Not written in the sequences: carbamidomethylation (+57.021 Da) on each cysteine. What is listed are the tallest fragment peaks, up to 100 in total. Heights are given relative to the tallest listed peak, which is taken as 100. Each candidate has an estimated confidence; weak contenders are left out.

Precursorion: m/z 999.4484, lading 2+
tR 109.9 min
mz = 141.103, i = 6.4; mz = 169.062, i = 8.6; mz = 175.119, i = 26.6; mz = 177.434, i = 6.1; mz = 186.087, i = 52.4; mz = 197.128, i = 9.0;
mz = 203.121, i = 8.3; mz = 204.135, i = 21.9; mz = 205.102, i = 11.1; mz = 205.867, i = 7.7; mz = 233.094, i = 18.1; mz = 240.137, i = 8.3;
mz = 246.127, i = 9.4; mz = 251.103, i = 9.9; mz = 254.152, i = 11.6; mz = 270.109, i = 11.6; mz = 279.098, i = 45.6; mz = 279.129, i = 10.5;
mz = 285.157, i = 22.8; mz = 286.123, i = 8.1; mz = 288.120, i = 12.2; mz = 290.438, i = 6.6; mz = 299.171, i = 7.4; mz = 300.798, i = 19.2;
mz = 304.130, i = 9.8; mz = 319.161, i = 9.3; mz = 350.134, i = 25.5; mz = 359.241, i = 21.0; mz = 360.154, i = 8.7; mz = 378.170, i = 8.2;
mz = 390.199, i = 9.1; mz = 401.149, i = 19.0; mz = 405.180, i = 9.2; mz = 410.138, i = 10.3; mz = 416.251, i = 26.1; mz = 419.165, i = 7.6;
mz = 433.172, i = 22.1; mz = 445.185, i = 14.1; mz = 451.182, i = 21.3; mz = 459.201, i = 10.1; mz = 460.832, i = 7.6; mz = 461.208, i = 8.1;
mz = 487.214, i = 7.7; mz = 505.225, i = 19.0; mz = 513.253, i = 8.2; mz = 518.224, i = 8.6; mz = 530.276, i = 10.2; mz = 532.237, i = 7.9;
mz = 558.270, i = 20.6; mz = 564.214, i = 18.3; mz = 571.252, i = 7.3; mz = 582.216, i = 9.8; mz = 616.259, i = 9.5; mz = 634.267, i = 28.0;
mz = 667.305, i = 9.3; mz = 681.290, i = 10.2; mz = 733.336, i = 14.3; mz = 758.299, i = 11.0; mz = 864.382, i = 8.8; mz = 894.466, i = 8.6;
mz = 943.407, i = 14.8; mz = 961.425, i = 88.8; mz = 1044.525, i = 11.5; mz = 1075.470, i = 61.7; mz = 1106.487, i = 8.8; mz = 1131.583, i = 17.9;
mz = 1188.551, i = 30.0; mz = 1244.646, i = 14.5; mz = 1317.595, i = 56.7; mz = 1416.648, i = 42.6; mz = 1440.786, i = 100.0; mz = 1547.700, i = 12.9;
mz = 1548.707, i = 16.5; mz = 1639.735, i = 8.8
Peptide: YDATMVEINPMVEDADGK
Posterior probability: 99%
Other possibilities: none close
PTMs: none; Precursor mass error: +3.2 ppm; Bonds covered: 15 of 17; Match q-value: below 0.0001; Residues the ladder does not order: Y1-D2, G17-K18
Identified fragments:
204.135 → y2
205.102 → int(TM-28)
233.094 → int(TM)
251.103 → a2
270.109 → int(DAT-18)
279.098 → b2
286.123 → int(ATM-18)
288.120 → int(DAT)
304.130 → int(ATM)
319.161 → y3
350.134 → b3
390.199 → y4
433.172 → b4-18
451.182 → b4
461.208 → int(TMVE)
487.214 → y5-18
505.225 → y5
564.214 → b5-18
582.216 → b5
616.259 → y6-18
634.267 → y6
681.290 → b6
733.336 → y7
864.382 → y8
943.407 → y9-18
961.425 → y9
1075.470 → y10
1188.551 → y11
1317.595 → y12
1416.648 → y13
1547.700 → y14
1548.707 → y14 M+1

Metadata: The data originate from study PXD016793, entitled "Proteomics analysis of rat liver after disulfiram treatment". The analysed material came from Rattus norvegicus. Sample conditions: strain: Sprague-Dawley; material: liver; treatment: disulfiram; dose: 100 mg/kg body weight; medium: standard diet; time: 12 weeks. Enzyme used for proteolysis: trypsin. Note that the data were acquired on Q Exactive with HCD fragmentation.